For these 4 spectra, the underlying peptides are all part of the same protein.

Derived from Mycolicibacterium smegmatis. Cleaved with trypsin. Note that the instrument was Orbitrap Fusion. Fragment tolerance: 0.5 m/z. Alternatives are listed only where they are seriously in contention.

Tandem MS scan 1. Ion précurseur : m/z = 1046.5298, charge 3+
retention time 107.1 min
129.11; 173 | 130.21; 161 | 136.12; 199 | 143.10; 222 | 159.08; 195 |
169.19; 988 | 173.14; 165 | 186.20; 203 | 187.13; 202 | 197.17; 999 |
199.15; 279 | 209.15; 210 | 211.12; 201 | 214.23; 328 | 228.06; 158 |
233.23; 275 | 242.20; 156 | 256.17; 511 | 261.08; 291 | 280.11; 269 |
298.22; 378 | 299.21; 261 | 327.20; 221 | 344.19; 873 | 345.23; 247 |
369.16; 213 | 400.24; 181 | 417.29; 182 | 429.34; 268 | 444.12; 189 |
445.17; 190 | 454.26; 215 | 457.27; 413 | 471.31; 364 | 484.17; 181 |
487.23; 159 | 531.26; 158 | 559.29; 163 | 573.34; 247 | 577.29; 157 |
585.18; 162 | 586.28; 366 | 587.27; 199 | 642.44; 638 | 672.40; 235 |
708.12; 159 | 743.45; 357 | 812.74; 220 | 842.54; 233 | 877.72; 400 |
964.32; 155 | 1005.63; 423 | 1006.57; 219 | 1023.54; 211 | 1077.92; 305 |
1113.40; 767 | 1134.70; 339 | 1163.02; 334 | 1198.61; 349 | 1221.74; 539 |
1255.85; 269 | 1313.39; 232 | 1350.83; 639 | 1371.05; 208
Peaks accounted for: 471.31 y4, 964.32 y9, 642.44 y11++ +RY, 877.72 y15++, 1077.92 y19++, 1113.40 y20++ +A, 1163.02 y21++ +V, 1198.61 y22++ +A, 1255.85 y23++ +D, 1313.39 y24++ +D, 1371.05 y25++ +D, 256.17 b3 +LAA, 327.20 b4 +A, 743.45 b8, 228.06 a3, 454.26 y4-NH3 or y8++, 136.12 imm. Y
Proposed peptides:
#1 LAAAADDDAVASVVDELIDRYGPLPEPAQR	high

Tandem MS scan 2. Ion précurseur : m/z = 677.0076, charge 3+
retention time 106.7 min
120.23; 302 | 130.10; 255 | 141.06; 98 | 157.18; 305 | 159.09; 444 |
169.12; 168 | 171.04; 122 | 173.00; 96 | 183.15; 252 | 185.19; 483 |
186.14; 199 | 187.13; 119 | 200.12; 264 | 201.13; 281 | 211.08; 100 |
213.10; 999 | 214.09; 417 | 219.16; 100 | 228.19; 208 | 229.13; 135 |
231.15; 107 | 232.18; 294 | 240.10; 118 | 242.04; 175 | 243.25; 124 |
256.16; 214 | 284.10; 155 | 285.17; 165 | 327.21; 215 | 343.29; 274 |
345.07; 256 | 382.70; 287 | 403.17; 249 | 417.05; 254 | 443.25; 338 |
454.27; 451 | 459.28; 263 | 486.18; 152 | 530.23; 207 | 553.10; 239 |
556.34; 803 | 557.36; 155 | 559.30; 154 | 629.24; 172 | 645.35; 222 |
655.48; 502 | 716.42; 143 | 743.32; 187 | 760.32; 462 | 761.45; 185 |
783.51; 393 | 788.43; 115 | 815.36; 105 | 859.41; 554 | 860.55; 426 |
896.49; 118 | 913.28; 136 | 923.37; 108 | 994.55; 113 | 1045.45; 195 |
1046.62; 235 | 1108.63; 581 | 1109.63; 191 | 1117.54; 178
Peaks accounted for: 403.17 y3 +IDR, 645.35 y5 +EL, 760.32 y6 +D, 859.41 y7 +V, 1045.45 y9 +SV, 559.30 y10++ +A, 923.37 y18++, 185.19 b2 +LA, 256.16 b3 +A, 327.21 b4 +A, 743.32 b8, 913.28 b10 +AV, 228.19 a3, 157.18 a2 or y1-H2O, 761.45 y6 iso1
Proposed peptides:
#1 LAAAADDDAVASVVDELIDR	high

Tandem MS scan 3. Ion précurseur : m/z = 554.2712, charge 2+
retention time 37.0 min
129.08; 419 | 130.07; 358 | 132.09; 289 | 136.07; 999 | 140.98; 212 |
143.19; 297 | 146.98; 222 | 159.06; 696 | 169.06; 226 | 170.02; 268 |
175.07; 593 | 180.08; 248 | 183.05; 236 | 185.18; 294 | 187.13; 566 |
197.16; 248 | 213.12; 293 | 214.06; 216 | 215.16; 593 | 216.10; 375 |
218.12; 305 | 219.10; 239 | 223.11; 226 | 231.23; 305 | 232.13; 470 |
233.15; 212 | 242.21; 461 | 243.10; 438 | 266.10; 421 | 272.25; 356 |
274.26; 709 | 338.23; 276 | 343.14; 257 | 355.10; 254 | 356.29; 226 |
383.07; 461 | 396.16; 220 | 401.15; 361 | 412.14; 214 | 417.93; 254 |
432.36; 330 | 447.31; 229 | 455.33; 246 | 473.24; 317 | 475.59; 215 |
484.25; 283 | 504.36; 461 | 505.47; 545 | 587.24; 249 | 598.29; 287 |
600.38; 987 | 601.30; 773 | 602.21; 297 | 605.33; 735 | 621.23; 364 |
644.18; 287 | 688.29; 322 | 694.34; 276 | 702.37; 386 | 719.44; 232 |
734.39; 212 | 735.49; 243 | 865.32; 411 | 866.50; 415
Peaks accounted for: 175.07 y1 +R, 274.26 y2 +V, 504.36 y4 +DD, 605.33 y5 +T, 865.32 y7 +LM(+15.99), 719.44 b6, 734.39 y6-H2O, 338.23 b3-H2O, 215.16 a2
Proposed peptides:
#1 ELLM(+15.99)TDDVR	high

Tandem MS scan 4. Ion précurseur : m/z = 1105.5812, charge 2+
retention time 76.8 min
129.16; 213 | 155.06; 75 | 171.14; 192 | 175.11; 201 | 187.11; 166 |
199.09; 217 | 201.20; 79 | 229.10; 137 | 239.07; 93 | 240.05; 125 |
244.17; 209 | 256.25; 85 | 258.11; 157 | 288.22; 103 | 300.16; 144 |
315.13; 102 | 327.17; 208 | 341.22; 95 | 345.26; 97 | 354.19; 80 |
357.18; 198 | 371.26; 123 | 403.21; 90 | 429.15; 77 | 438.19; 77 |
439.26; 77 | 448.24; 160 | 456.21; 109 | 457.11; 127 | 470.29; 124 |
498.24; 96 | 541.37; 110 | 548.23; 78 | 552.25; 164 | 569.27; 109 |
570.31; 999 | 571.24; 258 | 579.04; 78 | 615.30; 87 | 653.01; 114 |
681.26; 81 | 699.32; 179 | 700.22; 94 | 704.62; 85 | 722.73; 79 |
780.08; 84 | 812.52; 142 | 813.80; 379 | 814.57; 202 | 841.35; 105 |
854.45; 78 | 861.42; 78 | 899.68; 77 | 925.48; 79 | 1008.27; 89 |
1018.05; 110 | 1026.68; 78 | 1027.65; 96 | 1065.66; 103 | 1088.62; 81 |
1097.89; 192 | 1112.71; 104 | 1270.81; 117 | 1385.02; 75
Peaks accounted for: 244.17 y2 +PK, 315.13 y3 +A, 570.31 y6 +PGT, 699.32 y7 +E, 812.52 y8 +L, 925.48 y9 +I, 1026.68 y10 +T, 199.09 b2 +VV, 456.21 b4 +EQ, 569.27 b5 +L, 129.16 y1-H2O, 681.26 y7-H2O, 438.19 b4-H2O, 171.14 a2, 300.16 a3, 541.37 a5, 552.25 b5-NH3 or y6-H2O, 571.24 y6 iso1, 700.22 y7 iso1
Proposed peptides:
#1 VVEQLGEADTAATILEPGTAPK	high

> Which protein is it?
Transcription-repair-coupling factor (mfd, A0R3C5).

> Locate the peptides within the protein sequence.
ELLMTDDVR (244-252), VVEQLGEADTAATILEPGTAPK (438-459), LAAAADDDAVASVVDELIDR (1074-1093), LAAAADDDAVASVVDELIDRYGPLPEPAQR (1074-1103).

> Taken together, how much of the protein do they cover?
5% (61 of 1215 residues).